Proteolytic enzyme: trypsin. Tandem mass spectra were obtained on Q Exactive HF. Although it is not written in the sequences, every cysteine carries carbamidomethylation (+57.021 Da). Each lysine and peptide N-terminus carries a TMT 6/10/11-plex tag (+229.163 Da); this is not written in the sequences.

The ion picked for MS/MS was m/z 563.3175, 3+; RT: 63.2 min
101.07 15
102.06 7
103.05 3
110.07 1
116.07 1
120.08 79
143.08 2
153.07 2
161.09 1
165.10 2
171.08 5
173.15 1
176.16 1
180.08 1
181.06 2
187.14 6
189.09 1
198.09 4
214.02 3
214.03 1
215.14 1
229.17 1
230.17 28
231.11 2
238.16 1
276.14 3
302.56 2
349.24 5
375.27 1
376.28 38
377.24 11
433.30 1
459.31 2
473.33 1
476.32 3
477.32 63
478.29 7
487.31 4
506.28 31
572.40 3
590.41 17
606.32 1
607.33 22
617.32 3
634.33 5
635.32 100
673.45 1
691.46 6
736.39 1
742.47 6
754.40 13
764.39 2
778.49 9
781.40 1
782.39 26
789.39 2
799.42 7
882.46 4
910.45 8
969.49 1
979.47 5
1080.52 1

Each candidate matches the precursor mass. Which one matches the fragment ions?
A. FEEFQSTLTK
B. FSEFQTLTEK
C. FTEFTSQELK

A, that is, FEEFQSTLTK. The b and y ion matches total 10 for A, 3 for B and 5 for C.

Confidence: 99%
Assignments: 101.07 [Q immonium]; 102.06 [E immonium]; 120.08 [F immonium]; 161.09 [int. ST-CO]; 171.08 [int. ST-H2O]; 187.14 [int. TL-CO]; 189.09 [int. ST]; 215.14 [int. TL]; 230.17 [intact tag]; 276.14 [int. FQ]; 349.24 [a1]; 376.28 [y1]; 377.24 [b1]; 459.31 [y2-H2O]; 477.32 [y2]; 478.29 [a2]; 506.28 [b2]; 572.40 [y3-H2O]; 590.41 [y3]; 607.33 [a3]; 617.32 [b3-H2O]; 635.32 [b3]; 673.45 [y4-H2O]; 691.46 [y4]; 754.40 [a4]; 764.39 [b4-H2O]; 778.49 [y5]; 782.39 [b4]; 882.46 [a5]; 910.45 [b5]; 979.47 [b6-H2O]; 1080.52 [b7-H2O]